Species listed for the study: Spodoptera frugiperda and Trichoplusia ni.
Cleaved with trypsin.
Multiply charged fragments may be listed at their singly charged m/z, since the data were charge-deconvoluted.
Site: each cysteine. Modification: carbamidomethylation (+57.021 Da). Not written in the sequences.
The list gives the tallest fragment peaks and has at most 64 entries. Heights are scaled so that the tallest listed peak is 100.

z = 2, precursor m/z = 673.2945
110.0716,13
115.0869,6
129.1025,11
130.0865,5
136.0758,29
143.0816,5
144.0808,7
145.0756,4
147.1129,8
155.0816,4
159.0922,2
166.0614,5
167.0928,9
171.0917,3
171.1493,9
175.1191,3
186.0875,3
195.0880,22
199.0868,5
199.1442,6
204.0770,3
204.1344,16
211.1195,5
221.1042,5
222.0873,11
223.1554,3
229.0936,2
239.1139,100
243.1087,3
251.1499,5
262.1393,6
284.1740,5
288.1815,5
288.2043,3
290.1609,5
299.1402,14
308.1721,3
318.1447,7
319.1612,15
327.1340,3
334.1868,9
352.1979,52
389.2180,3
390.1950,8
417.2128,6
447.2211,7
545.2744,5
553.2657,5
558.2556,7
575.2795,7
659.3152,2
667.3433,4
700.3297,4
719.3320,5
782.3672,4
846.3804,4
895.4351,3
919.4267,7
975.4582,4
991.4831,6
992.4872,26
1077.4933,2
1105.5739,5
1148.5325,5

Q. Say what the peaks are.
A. 115.0869 a2 | 129.1025 y1-18 | 130.0865 y1-17 | 136.0758 imm(Y) | 143.0816 b2 | 147.1129 y1 | 186.0875 int(AGG) | 204.1344 y2 | 229.0936 int(GGN) | 239.1139 b4-18 | 319.1612 y3 | 390.1950 y4 | 553.2657 y5 | 700.3297 y6

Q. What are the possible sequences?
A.
1. AAGGNM[+15.9949]QFYAN[+0.9840]GK (confident)

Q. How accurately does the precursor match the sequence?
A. The theoretical value, m/z 673.2957, yields a relative error of -1.8 ppm.

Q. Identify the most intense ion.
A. m/z 239.1139: b4-18, the first 4 residues (AAGG), charge 1+ after loss of water.

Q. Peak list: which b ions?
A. b2.

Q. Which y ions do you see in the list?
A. y1, y2, y3, y4, y5 and y6.